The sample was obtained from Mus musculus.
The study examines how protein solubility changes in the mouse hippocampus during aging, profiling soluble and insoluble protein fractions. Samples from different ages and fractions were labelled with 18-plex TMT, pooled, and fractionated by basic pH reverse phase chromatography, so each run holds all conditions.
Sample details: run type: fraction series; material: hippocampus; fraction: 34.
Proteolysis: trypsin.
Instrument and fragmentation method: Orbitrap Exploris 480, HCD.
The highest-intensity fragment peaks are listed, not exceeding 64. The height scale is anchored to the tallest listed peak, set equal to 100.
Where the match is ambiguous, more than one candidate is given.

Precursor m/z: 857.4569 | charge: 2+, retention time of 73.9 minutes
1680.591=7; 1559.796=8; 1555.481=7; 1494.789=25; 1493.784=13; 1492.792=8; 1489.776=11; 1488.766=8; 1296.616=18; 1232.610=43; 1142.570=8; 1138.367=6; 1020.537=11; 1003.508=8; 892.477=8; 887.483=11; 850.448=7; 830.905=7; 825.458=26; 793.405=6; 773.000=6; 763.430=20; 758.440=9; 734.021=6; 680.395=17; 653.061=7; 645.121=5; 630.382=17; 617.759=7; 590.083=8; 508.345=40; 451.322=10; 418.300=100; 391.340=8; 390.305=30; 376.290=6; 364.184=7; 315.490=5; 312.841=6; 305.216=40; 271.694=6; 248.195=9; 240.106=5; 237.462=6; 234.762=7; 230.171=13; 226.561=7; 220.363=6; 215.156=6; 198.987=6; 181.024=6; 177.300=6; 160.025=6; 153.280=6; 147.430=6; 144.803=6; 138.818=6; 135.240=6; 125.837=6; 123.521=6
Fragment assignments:
whole tag 305.216
a1 390.305
b1 418.300
y1 451.322
y2 508.345
b3 630.382
y4 680.395
b4 758.440
y5-CH4SO 763.430
precursor-CH4SO^2+ 825.458
b5 887.483
y6-CH4SO 892.477
y7-CH4SO 1020.537
b8-CH4SO 1142.570
y9-CH4SO 1232.610
y9 1296.616
Top hit: (+304.21)-LPDQEM(+15.99)GDGK(+304.21) (0.99)
Modified residues: a TMTpro tag on the N-terminus, oxidation on M6 and a TMTpro tag on K10 | Bond coverage: 7 of 9 | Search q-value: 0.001 | Species: Mus musculus | Order taken from the database: P2-D3, G7-D8